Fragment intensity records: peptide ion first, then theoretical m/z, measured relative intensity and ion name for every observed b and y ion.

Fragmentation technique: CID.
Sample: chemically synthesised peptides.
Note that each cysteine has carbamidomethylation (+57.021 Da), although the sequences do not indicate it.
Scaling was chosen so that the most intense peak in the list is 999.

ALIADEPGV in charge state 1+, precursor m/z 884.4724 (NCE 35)
```
272.160	30 "y3+"
298.213	20 "b3+"
369.250	30 "b4+"
401.203	40 "y4+"
484.277	30 "b5+"
516.230	20 "y5+"
587.267	70 "y6+"
613.319	999 "b6+"
700.351	100 "y7+"
710.372	50 "b7+"
767.393	150 "b8+"
```

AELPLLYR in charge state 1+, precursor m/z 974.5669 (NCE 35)
```
451.266	20 "y3+"
524.308	40 "b5+"
637.392	30 "b6+"
661.403	80 "y5+"
774.487	999 "y6+"
800.455	30 "b7+"
```

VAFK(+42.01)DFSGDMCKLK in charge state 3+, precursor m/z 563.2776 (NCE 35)
```
171.113	30 "b2+"
340.185	10 "y5++"
488.287	10 "b4+"
543.260	50 "y9++"
600.773	80 "y10++"
603.314	20 "b5+"
679.363	10 "y5+"
685.826	120 "y11++"
750.382	10 "b6+"
759.360	999 "y12++"
794.879	310 "y13++"
```